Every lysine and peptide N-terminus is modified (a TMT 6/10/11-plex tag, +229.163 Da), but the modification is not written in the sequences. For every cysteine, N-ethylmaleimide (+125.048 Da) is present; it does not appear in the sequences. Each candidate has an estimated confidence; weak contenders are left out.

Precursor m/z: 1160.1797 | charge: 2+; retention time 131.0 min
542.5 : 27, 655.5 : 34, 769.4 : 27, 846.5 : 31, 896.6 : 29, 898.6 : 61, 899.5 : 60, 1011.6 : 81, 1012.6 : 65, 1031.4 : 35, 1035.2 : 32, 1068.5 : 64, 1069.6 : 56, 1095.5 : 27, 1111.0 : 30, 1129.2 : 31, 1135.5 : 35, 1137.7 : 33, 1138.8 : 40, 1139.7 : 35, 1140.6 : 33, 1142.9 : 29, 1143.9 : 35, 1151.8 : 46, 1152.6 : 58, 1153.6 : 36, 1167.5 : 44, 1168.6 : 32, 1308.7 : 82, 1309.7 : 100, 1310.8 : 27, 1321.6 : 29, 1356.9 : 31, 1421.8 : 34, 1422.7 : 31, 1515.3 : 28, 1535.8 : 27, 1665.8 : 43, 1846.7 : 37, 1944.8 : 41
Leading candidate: IQAINEIGVGPFSQFIK
ID confidence: 0.99
Mods: only the fixed ones
Molecular formula: C103[13C]8H177N23[15N]2O28
Mass error: +1.9 ppm
Intensity explained: 47%
Protein: Fibronectin type III domain-containing protein 3B (Fndc3b, Q6NWW9)
Matched peaks: y7+ at 1095.5, y8+ at 1152.6, y10+ at 1308.7, y11+ at 1421.8, b3+ at 542.5, b4+ at 655.5, b5+ at 769.4, b6+ at 898.6, b7+ at 1011.6, b8+ at 1068.5, b9+ at 1167.5, b11+ at 1321.6, b14-H2O+ at 1665.8, b7+ isotope at 1012.6, y8+ isotope at 1153.6, b9+ isotope at 1168.6, y11+ isotope at 1422.7

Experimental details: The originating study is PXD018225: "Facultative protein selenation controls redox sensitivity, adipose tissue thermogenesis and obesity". The sample was taken from Mus musculus. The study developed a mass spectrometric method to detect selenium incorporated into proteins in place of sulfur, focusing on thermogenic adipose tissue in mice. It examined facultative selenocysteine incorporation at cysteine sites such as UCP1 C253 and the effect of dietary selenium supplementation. Enzyme: trypsin. Instrument: LTQ Orbitrap Velos (fragmentation by CID). MS2 resolution: low (0.5 m/z tolerance).